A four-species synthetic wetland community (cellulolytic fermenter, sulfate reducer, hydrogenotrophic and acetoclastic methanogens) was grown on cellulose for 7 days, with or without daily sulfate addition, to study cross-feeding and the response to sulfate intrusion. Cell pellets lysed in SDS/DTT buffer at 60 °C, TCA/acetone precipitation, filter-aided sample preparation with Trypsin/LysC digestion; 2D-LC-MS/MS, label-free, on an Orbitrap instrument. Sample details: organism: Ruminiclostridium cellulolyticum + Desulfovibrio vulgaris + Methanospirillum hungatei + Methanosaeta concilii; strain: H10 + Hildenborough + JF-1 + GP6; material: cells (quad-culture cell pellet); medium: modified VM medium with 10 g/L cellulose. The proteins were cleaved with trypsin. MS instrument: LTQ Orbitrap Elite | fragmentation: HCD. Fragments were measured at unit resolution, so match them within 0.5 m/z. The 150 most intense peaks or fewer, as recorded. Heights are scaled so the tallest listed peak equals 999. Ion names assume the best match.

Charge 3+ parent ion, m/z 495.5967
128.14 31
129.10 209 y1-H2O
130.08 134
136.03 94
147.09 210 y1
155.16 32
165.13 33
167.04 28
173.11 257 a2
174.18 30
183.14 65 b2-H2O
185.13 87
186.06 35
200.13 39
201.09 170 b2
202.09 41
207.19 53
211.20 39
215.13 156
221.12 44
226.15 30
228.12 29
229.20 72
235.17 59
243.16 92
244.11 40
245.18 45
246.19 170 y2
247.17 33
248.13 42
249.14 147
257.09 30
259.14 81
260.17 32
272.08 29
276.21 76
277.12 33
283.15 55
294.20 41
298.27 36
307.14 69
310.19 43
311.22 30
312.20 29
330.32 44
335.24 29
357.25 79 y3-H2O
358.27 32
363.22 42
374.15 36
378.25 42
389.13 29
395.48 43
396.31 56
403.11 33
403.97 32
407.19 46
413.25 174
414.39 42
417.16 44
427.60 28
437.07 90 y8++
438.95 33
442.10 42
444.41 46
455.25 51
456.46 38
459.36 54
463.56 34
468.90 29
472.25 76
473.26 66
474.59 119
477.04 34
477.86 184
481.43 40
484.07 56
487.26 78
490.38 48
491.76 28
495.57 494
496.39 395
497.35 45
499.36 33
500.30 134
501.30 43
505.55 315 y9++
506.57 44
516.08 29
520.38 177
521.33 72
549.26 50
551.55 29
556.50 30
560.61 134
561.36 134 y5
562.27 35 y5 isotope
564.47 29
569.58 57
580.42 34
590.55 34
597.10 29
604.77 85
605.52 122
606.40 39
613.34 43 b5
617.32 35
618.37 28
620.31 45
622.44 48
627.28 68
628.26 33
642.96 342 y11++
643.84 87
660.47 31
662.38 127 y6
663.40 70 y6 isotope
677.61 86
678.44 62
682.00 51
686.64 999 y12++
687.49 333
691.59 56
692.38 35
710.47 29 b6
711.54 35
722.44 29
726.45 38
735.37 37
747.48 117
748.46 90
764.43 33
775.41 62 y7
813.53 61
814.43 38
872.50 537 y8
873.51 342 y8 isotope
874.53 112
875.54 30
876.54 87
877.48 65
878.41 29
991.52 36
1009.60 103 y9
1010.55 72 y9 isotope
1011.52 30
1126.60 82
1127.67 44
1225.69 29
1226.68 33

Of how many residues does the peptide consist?
Residues: 13.

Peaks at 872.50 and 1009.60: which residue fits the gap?
The distance between the peaks is 137.10, which fits the residue mass of histidine (H), 137.06.

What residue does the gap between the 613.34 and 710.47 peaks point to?
The gap amounts to 97.13; the matching residue is proline (P) at residue mass 97.05.

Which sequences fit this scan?
* LSFQHPITGEEVK (99%)

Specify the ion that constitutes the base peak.
The peak at m/z 686.64 is the ion y12++, which here means the last 12 residues (SFQHPITGEEVK), charge 2+.

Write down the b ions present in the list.
b2, b5 and b6.